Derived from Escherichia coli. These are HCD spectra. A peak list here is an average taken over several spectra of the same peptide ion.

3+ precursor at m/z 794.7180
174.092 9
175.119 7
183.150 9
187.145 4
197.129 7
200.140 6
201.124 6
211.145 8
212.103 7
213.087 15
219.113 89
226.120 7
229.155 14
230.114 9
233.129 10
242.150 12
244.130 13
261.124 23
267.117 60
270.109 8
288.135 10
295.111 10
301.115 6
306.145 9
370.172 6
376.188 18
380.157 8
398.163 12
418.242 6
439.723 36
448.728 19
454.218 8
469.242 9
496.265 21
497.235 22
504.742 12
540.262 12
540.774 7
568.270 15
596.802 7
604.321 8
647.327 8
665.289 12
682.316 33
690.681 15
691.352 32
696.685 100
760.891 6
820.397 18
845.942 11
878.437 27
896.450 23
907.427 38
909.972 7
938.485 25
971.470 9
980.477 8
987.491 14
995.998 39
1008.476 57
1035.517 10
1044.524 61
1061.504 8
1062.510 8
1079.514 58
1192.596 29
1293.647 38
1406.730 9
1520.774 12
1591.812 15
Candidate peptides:
1. YMPN[Deamidated]GGAVANITLATSESWRDK	secure, 99%
PTMs: deamidation on N4 | Chemical formula: C103H160N28O35S | Theoretical neutral mass: 2381.1322 Da | Protein: Single-stranded DNA-binding protein (ssb, P0AGE0) | Protein's organism: Escherichia coli
Ion assignments: y3 = 418.242; y4 = 604.321; y5 = 691.352; y6 = 820.397; y7 = 907.427; y7^2+ = 454.218; y8 = 1008.476; y8^2+ = 504.742; y9 = 1079.514; y9^2+ = 540.262; y10 = 1192.596; y10^2+ = 596.802; y11 = 1293.647; y11^2+ = 647.327; y12 = 1406.730; y13 = 1520.774; y13^2+ = 760.891; y14 = 1591.812; y15^2+ = 845.942; y17^2+ = 909.972; y18^2+ = 938.485; y19^2+ = 995.998; y20^2+ = 1044.524; y20^3+ = 696.685; b2 = 295.111; y2-H2O = 244.130; y9-H2O = 1061.504; y19-NH3^2+ = 987.491; y20-H2O^2+ = 1035.517; a2 = 267.117; int PN[Deamidated] = 213.087; int AVA = 242.150; int PN[Deamidated]G = 270.109; int N[Deamidated]GGA = 301.115; int PN[Deamidated]GGA = 398.163; int PN[Deamidated]GGAV = 497.235; y9-H2O 13C = 1062.510